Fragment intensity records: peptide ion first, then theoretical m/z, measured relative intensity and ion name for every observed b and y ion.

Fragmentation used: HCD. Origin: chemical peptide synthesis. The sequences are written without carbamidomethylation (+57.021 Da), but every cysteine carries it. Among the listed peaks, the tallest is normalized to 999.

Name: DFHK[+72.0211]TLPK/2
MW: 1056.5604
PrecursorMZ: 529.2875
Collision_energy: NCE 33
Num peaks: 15
147.113 274 y1+
244.166 999 y2+
263.103 26 b2+
351.166 24 b5++
357.250 79 y3+
398.240 672 y6++
400.162 293 b3+
407.708 8 b6++
458.297 92 y4+
471.774 173 y7++
600.278 180 b4+
658.413 333 y5+
701.325 275 b5+
795.472 216 y6+
814.409 144 b6+

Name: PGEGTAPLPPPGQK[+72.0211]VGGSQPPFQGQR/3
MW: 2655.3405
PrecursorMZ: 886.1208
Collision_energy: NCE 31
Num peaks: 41
155.081 17 b2+
175.119 138 y1+
284.124 127 b3+
303.178 20 y2+
318.167 31 y5++
341.146 97 b4+
360.199 147 y3+
366.693 65 y6++
415.219 437 y7++
442.193 105 b5+
488.258 71 y4+
513.230 198 b6+
610.283 91 b7+
629.320 16 y12++
635.326 30 y5+
700.364 82 b14++
723.367 448 b8+
729.378 37 y13++
732.379 147 y6+
778.409 6 b16++
820.420 30 b9+
829.432 999 y7+
850.436 96 b18++
918.971 144 y17++
957.490 112 y8+
967.498 323 y18++
1014.525 26 b11+
1044.522 7 y9+
1071.547 13 b12+
1072.566 10 y20++
1101.544 74 y10+
1158.565 362 y11+
1199.605 46 b13+
1241.622 15 b25++
1257.633 98 y12+
1457.750 42 y13+
1498.790 25 b15+
1612.833 8 b17+
1699.865 3 b18+
1739.882 8 y16+
1827.924 14 b19+

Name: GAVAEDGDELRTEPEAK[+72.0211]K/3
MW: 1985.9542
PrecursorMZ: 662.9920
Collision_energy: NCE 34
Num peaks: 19
129.066 117 b2+
147.113 506 y1+
228.134 497 b3+
299.171 85 b4+
347.229 258 y2+
418.266 158 y3+
572.322 49 y9++
636.843 108 y10++
644.361 263 y5+
694.357 42 y11++
722.868 363 y12++
780.381 528 y13++
844.902 430 y14++
874.452 50 y7+
880.421 999 y15++
929.955 56 y16++
1143.637 57 y9+
1343.607 142 b13+
1559.755 52 y13+

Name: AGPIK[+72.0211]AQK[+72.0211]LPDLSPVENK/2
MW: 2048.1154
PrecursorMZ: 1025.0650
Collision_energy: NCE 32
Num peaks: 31
147.113 52 y1+
226.119 177 b3+
261.156 181 y2+
339.203 142 b4+
390.198 82 y3+
489.267 18 y4+
499.761 4 y9++
539.319 346 b5+
586.320 480 y5+
610.356 271 b6+
632.351 21 b11++
673.352 194 y6+
720.391 14 y12++
738.414 179 b7+
786.436 225 y7+
855.967 27 y14++
901.463 26 y8+
938.531 245 b8+
961.036 78 y16++
989.546 5 y17++
998.515 999 y9+
1051.615 230 b9+
1111.599 320 y10+
1263.694 5 b11+
1311.715 154 y11+
1439.774 54 y12+
1463.810 36 b13+
1510.811 215 y13+
1560.863 3 b14+
1659.932 6 b15+
1710.927 32 y14+

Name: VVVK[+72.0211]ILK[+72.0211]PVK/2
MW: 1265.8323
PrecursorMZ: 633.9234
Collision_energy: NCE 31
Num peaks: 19
147.113 558 y1+
199.144 999 b2+
246.181 24 y2+
298.213 74 b3+
343.234 867 y3+
462.810 5 b7++
485.321 164 y7++
498.329 222 b4+
534.855 118 y8++
543.350 248 y4+
611.413 131 b5+
656.434 353 y5+
724.497 66 b6+
769.518 681 y6+
924.613 69 b7+
969.634 503 y7+
1068.703 426 y8+
1120.734 5 b9+
1167.771 42 y9+

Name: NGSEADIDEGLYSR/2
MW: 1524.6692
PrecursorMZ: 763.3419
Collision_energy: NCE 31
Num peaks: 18
172.072 10 b2+
175.119 218 y1+
262.151 213 y2+
388.146 3 b4+
425.214 295 y3+
538.298 88 y4+
595.320 457 y5+
634.294 28 y11++
687.294 3 b7+
724.362 483 y6+
839.389 999 y7+
931.364 7 b9+
952.473 500 y8+
1067.500 733 y9+
1138.537 570 y10+
1264.533 1 b12+
1267.580 99 y11+
1354.612 12 y12+

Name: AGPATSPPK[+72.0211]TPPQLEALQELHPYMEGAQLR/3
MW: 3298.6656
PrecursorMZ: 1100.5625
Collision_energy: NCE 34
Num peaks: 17
129.066 39 b2+
175.119 469 y1+
226.119 231 b3+
288.203 88 y2+
297.156 62 b4+
544.320 135 y5+
673.363 65 y6+
967.467 116 y8+
1064.519 999 y9+
1118.584 96 b21++
1160.591 524 y20++
1201.578 203 y10+
1314.662 133 y11+
1359.700 60 y23++
1408.226 147 y24++
1443.705 88 y12+
1571.763 75 y13+

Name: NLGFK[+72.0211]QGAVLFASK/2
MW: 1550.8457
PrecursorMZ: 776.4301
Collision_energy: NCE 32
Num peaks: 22
147.113 256 y1+
228.134 999 b2+
234.145 248 y2+
285.156 721 b3+
305.182 303 y3+
432.224 171 b4+
452.250 404 y4+
560.822 84 y10++
565.334 428 y5+
632.340 296 b5+
634.356 238 y11++
664.403 192 y6+
735.440 215 y7+
792.461 727 y8+
888.457 54 b8+
920.520 200 y9+
987.526 31 b9+
1100.610 36 b10+
1120.636 208 y10+
1247.678 69 b11+
1267.704 146 y11+
1324.726 269 y12+

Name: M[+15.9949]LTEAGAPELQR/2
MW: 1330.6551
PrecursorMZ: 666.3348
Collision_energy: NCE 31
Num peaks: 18
175.119 324 y1+
261.127 999 b2+
303.178 30 y2+
362.174 325 b3+
416.262 105 y3+
421.230 17 y8++
491.217 101 b4+
545.304 65 y4+
562.254 78 b5+
619.276 58 b6+
642.357 644 y5+
690.313 83 b7+
713.394 268 y6+
770.416 869 y7+
787.365 4 b8+
841.453 792 y8+
970.495 655 y9+
1071.543 892 y10+

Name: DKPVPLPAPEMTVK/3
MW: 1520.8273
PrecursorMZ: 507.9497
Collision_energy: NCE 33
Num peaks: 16
147.113 605 y1+
244.129 141 b2+
246.181 56 y2+
269.155 107 b5++
341.182 92 b3+
347.229 370 y3+
352.686 312 y6++
436.731 81 y8++
440.250 852 b4+
478.269 143 y4+
537.303 247 b5+
607.312 98 y5+
650.387 593 b6+
704.365 999 y6+
775.402 192 y7+
872.455 649 y8+